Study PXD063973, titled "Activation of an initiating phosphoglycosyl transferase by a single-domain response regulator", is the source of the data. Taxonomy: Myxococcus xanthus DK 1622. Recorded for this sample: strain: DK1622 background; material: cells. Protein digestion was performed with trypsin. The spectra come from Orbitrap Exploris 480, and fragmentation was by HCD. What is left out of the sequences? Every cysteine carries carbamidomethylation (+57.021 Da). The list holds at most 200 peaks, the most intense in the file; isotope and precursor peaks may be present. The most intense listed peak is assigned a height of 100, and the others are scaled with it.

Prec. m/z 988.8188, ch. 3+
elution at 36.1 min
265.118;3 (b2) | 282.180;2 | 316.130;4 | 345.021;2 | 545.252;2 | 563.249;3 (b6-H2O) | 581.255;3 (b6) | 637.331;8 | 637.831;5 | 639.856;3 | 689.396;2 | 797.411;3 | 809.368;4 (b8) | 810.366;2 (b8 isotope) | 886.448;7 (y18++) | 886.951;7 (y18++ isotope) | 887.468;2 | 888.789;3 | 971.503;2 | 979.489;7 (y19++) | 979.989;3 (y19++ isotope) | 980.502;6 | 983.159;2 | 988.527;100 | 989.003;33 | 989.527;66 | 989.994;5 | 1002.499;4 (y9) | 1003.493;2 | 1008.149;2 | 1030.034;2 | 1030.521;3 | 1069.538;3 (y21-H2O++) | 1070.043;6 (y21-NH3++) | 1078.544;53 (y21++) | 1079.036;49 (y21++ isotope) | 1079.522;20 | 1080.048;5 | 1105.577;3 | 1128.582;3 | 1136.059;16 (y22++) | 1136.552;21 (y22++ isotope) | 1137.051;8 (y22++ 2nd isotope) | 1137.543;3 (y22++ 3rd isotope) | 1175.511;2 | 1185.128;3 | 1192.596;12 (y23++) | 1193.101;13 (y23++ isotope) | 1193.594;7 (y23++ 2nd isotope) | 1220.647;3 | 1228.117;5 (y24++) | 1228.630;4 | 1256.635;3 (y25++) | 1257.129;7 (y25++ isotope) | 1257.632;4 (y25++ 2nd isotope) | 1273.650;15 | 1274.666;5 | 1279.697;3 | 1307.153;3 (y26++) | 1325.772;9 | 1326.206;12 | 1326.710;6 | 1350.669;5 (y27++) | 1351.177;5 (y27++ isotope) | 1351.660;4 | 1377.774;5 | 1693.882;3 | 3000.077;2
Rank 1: YTSTGALDPTWGTGGAVVLDLVGDDDRGR, 0.90
Modified residues: none; Calculated monoisotopic mass: 2963.4261 Da; Precursor error: +2.9 ppm; Matched intensity: 42%; Cleavages seen: 10 of 28; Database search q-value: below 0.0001; Protein's organism: Myxococcus xanthus; Neutral mass: 2963.435 Da; Order taken from the database: Y1-T2, P9-T10, G12-D20, L21-R29